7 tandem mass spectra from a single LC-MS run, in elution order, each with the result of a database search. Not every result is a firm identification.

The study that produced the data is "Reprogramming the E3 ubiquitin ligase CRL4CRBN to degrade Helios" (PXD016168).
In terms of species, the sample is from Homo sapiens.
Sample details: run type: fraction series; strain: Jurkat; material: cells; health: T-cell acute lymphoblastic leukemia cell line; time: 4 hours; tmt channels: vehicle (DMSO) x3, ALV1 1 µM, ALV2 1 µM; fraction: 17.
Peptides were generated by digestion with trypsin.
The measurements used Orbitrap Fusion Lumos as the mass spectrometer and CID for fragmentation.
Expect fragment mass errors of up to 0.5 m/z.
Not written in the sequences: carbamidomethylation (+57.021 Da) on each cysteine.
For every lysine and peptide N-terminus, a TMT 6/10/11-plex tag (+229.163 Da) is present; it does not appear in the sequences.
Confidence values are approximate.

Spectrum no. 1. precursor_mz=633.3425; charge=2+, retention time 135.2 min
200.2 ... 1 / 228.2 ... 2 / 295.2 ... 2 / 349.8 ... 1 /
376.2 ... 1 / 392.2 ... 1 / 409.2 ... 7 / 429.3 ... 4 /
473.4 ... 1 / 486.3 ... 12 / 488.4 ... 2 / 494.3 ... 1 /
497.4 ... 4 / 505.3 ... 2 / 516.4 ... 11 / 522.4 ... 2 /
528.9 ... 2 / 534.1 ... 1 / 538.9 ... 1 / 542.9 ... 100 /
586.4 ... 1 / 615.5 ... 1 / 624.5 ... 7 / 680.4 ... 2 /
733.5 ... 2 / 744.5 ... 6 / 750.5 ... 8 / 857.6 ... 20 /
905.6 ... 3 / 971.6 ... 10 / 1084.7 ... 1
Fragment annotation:
- 295.2: y2
- 409.2: y3
- 488.4: a3
- 516.4: b3
- 522.4: y4
- 624.5: p-H2O^2+
- 744.5: b5
- 750.5: y6
- 857.6: b6
- 971.6: b7
- 1084.7: b8
Hits: {"TGQPMINLY": 0.99}
Modifications: only the fixed ones; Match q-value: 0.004; Source protein: RNA-binding protein FUS (FUS, P35637); Location: 317-325

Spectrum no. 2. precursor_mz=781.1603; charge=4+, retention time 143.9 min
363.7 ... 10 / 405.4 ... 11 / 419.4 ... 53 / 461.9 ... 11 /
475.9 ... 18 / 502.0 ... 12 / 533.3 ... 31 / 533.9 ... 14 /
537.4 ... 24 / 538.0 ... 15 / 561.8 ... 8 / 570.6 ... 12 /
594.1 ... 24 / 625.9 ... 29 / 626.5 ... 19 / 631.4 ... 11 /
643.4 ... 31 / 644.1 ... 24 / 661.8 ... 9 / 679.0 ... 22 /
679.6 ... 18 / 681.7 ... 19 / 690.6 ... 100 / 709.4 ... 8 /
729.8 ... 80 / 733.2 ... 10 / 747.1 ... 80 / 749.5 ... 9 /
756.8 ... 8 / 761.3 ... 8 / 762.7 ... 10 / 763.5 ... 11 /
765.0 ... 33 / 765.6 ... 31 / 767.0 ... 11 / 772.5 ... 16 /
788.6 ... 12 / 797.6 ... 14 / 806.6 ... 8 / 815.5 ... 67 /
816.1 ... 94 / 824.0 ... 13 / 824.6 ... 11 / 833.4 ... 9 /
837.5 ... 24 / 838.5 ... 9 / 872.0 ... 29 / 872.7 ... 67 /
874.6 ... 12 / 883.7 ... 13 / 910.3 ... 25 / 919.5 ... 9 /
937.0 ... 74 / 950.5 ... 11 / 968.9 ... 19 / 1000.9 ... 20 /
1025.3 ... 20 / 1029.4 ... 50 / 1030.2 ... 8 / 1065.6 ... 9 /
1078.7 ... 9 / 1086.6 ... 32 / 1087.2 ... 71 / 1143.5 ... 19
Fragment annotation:
- 419.4: b6^2+
- 475.9: b7^2+
- 502.0: y8^2+
- 533.3: b8^2+
- 537.4: y9^2+
- 561.8: b9^2+
- 625.9: b10^2+
- 643.4: y11^2+
- 679.0: y12^2+
- 690.6: b11^2+
- 709.4: b5
- 729.8: y13^2+
- 747.1: b12^2+
- 765.0: y14^2+
- 797.6: b13^2+
- 815.5: y15^2+
- 837.5: b6
- 838.5: b6 13C
- 872.0: y16^2+
- 874.6: b15-H2O^2+
- 883.7: b15^2+
- 937.0: y17^2+
- 950.5: b7
- 968.9: b17^2+
- 1000.9: y18^2+
- 1025.3: b18^2+
- 1029.4: y19^2+
- 1065.6: b8
- 1086.6: y20^2+
- 1143.5: y21^2+
Hits: {"HMD[Dehydrated]GGQIDGQEITATAVLAPWPRPPPR": 0.80}

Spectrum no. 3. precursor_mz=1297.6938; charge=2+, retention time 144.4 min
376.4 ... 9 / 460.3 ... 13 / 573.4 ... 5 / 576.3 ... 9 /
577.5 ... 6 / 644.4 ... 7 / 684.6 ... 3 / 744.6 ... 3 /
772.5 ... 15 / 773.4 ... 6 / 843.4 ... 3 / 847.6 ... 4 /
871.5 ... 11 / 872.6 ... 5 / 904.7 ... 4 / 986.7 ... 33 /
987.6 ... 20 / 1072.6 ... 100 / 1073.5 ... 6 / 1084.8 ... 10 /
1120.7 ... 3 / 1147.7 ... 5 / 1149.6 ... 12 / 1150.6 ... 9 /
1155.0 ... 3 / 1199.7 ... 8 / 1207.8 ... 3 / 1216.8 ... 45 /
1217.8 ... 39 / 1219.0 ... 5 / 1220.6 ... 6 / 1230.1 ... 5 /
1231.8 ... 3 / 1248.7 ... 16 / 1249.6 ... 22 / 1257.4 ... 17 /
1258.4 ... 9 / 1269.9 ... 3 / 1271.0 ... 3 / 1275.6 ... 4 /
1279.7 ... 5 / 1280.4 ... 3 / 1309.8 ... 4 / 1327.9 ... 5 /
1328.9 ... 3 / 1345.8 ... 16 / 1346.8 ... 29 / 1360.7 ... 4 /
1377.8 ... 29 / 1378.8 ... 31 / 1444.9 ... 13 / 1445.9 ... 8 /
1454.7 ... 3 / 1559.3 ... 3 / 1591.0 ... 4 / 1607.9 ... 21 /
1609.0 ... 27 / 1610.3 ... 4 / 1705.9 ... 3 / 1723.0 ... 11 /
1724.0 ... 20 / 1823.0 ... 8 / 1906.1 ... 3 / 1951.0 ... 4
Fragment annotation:
- 376.4: y1
- 460.3: b2
- 573.4: b3
- 576.3: y3
- 644.4: b4
- 744.6: a5
- 772.5: b5
- 773.4: b5 13C
- 843.4: a6
- 871.5: b6
- 872.6: b6 13C
- 904.7: y6
- 986.7: b7
- 987.6: b7 13C
- 1149.6: b8
- 1150.6: b8 13C
- 1199.7: y9-NH3
- 1216.8: y9
- 1217.8: y9 13C
- 1220.6: a9
- 1231.8: b9-NH3
- 1248.7: b9
- 1327.9: y10-H2O
- 1345.8: y10
- 1360.7: b10-NH3
- 1377.8: b10
- 1378.8: b10 13C
- 1444.9: y11
- 1445.9: y11 13C
- 1591.0: y12-NH3
- 1607.9: y12
- 1705.9: y13-NH3
- 1723.0: y13
Hits: {"DDIAQVDYVEPSQNTISLK picked at isotope +1": 0.90}
Modifications: only the fixed ones; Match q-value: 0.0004; Source protein: Transcription elongation factor SPT5 (SUPT5H, O00267); Location: 288-306

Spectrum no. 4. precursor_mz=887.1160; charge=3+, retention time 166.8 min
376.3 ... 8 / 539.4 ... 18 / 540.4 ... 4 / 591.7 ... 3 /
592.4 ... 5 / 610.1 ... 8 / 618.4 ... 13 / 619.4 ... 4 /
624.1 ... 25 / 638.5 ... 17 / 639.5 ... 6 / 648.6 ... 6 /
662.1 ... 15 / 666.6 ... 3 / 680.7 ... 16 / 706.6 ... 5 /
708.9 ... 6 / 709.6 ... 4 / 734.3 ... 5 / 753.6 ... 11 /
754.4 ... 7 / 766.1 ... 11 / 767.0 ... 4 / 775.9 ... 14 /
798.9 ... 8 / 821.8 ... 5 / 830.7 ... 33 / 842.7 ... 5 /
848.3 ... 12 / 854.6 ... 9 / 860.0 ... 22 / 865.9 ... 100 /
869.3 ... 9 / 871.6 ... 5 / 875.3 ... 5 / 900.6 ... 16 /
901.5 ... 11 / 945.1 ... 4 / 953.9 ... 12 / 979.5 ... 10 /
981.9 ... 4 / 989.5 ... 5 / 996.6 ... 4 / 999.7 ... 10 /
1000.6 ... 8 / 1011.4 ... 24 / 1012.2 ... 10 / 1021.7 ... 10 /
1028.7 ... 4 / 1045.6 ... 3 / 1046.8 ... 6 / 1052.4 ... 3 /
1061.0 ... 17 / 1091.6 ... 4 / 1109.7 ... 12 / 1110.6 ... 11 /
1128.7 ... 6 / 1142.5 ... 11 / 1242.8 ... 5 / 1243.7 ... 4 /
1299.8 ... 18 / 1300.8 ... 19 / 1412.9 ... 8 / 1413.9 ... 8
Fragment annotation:
- 376.3: y1
- 539.4: y2
- 540.4: y2 13C
- 618.4: b3
- 619.4: b3 13C
- 624.1: b9^2+
- 638.5: y3
- 639.5: y3 13C
- 680.7: b10^2+
- 708.9: b11^2+
- 753.6: y4
- 754.4: y4 13C
- 775.9: y11^2+
- 830.7: b13^2+
- 871.6: b14-H2O^2+
- 900.6: y5
- 901.5: y5 13C
- 945.1: b15-H2O^2+
- 953.9: b15^2+
- 996.6: b7
- 999.7: y6
- 1011.4: b16^2+
- 1021.7: y16^2+
- 1061.0: b17^2+
- 1091.6: b8-H2O
- 1109.7: b8
- 1128.7: y7
- 1142.5: b18^2+
- 1300.8: y9
- 1413.9: y10
Hits: {"WSDGSM[Oxidation]SLHLGN[Deamidated]EVFDVYK": 0.45, "WSDGSM[Oxidation]SLHLGNEVFDVYK picked at isotope +1": 0.45}
The extra dalton could be deamidation or an isotope peak.
Source protein: RNA polymerase-associated protein LEO1 (LEO1, Q8WVC0); Location: 443-461

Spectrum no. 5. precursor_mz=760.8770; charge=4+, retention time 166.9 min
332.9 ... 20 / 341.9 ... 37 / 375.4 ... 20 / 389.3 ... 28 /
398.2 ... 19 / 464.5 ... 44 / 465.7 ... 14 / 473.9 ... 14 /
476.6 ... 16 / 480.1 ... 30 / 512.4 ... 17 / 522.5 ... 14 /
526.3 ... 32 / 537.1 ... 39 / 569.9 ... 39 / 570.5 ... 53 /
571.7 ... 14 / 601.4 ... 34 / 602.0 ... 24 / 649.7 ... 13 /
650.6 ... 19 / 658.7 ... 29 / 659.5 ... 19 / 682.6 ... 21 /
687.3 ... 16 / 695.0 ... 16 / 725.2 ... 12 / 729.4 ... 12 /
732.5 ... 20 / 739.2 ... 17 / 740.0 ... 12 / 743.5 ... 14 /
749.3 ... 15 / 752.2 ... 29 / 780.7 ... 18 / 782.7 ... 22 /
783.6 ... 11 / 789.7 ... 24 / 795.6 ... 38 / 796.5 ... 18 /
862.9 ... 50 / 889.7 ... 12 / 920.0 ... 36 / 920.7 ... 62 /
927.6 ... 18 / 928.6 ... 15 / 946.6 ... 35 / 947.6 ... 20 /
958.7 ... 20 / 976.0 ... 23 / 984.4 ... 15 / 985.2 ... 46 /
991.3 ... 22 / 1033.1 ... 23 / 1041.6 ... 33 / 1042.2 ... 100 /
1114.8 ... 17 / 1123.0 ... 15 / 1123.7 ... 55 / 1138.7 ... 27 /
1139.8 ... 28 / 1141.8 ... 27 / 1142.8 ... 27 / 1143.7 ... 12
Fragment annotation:
- 341.9: b4^2+
- 375.4: y3
- 473.9: y8^2+
- 480.1: b6^2+
- 512.4: y4
- 537.1: b7^2+
- 601.4: b8^2+
- 658.7: y11^2+ or b9^2+
- 682.6: b4
- 695.0: y17^3+
- 749.3: y18^3+
- 782.7: y13^2+
- 789.7: b11^2+
- 795.6: b5
- 796.5: b5 13C
- 862.9: b12^2+ or y14^2+
- 889.7: y7
- 920.0: y15^2+
- 946.6: y8
- 947.6: y8 13C
- 958.7: b6
- 984.4: y16^2+
- 991.3: b14^2+
- 1041.6: y17^2+
- 1123.0: y18^2+
Hits: {"LHDSLYNEDCTFQQLGTYIHSIR picked at isotope +1": 0.85, "LHDSLYN[Deamidated]EDCTFQQLGTYIHSIR": 0.10}
The extra dalton could be deamidation or an isotope peak.
Modifications: only the fixed ones; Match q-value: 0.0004; Source protein: Anaphase-promoting complex subunit 1 (ANAPC1, Q9H1A4); Location: 566-588

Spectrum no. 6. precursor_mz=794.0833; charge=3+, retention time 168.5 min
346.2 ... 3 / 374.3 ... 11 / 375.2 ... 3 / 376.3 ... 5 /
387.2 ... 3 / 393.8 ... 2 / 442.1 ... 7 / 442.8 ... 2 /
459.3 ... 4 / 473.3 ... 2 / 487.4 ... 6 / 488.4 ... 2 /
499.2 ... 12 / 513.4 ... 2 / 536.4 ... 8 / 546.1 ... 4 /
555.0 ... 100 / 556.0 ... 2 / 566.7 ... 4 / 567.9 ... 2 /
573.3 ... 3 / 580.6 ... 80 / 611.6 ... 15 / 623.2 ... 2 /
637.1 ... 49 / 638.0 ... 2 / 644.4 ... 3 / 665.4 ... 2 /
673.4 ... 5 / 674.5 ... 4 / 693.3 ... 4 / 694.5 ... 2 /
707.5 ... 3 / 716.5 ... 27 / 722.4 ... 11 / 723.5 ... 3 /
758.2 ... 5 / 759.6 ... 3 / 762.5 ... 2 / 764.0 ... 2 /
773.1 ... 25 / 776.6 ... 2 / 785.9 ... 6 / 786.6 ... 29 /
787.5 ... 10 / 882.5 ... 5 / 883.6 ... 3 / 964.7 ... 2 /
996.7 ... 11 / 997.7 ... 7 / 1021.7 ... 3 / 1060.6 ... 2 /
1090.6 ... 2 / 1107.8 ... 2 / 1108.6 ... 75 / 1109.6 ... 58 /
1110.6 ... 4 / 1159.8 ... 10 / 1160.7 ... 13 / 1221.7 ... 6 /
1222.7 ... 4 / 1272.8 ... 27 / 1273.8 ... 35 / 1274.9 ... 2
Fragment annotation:
- 376.3: y1
- 473.3: b3
- 499.2: b8^2+
- 536.4: y2
- 555.0: y7^2+
- 580.6: b9^2+
- 611.6: y8^2+
- 637.1: b10^2+
- 665.4: y3
- 673.4: b5
- 722.4: y4
- 723.5: y4 13C
- 786.6: b6
- 787.5: b6 13C
- 882.5: y5
- 996.7: b8
- 997.7: b8 13C
- 1108.6: y7
- 1109.6: y7 13C
- 1159.8: b9
- 1221.7: y8
- 1222.7: y8 13C
- 1272.8: b10
Hits: {"AGDTVIPLYIPQ[Deamidated]CGECK": 0.98}
Modifications: deamidation on Q12; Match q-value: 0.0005; Source protein: Alcohol dehydrogenase class-3 (ADH5, P11766); Location: 85-101

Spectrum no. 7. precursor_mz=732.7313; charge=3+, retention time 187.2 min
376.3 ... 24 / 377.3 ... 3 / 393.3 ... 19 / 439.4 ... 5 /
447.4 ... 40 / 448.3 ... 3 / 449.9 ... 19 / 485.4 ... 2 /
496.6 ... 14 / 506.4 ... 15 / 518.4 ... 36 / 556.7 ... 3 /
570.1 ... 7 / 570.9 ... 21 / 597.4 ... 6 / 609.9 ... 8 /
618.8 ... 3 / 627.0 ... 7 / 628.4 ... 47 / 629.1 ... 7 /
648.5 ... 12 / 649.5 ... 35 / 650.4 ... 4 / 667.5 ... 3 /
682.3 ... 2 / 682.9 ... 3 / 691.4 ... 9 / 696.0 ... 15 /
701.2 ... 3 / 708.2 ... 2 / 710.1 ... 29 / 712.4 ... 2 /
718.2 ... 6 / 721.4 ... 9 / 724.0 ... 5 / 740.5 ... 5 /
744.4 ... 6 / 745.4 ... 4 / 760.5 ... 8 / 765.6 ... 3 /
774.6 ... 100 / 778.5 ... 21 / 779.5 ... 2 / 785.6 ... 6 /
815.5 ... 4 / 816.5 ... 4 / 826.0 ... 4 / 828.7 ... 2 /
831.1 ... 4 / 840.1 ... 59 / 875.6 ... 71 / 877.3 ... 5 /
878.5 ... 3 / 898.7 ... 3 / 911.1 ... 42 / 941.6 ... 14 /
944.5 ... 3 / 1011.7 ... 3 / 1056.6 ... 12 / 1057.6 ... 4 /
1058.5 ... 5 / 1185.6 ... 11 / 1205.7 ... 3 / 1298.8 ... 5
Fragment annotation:
- 376.3: y1
- 377.3: y1 13C
- 393.3: b5^2+
- 447.4: y2
- 448.3: y2 13C
- 449.9: b6^2+
- 485.4: b3
- 506.4: b7^2+
- 518.4: y3
- 570.9: b8^2+
- 628.4: b9^2+
- 648.5: b4
- 649.5: y4
- 650.4: y4 13C
- 710.1: b10^2+
- 760.5: y5-H2O
- 774.6: b11^2+
- 778.5: y5
- 779.5: y5 13C
- 785.6: b5
- 840.1: b12^2+
- 875.6: b13^2+
- 898.7: b6
- 911.1: b14^2+
- 941.6: y6
- 1011.7: b7
- 1056.6: y7
- 1057.6: y7 13C
- 1185.6: y8
- 1298.8: y9
Hits: {"AIAYHLLEDYEMAAK": 0.99}
Modifications: only the fixed ones; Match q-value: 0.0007; Source protein: N-alpha-acetyltransferase 15, NatA auxiliary subunit (NAA15, Q9BXJ9); Location: 155-169